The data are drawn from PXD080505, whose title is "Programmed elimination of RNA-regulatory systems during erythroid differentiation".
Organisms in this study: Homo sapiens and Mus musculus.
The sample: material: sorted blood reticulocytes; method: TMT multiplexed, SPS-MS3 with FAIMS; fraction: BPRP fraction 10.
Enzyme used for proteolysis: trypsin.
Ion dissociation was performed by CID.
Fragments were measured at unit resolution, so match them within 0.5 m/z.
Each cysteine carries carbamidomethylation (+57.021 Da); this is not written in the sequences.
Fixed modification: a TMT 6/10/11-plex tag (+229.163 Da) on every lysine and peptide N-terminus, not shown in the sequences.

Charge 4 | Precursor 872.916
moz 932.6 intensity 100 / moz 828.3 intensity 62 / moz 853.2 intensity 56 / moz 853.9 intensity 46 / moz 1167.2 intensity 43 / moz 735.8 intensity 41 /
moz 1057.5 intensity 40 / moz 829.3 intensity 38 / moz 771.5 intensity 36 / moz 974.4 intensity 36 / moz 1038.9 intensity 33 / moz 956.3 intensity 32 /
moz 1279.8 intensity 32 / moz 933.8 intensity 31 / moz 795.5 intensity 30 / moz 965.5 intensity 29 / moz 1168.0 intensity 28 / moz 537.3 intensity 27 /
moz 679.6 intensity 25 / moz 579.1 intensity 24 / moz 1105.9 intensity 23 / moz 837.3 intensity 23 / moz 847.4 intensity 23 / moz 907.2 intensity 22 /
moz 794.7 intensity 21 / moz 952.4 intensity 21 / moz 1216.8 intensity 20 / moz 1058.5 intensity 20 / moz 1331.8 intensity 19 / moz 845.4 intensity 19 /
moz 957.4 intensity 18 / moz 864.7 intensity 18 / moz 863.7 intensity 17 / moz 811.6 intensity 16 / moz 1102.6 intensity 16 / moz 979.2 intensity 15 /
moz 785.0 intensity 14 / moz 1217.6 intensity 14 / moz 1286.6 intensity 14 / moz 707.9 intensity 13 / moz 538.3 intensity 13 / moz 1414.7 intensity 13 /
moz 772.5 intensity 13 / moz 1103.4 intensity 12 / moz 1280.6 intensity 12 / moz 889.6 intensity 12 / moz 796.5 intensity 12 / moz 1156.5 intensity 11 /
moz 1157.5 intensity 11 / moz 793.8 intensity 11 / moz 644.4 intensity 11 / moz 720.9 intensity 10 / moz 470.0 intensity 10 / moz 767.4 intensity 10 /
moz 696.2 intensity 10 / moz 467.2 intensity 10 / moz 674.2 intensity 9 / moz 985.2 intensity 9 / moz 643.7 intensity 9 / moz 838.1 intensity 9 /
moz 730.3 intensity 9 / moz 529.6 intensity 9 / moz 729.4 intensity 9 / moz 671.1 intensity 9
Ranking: no confident match
Measured neutral mass: 3487.635 Da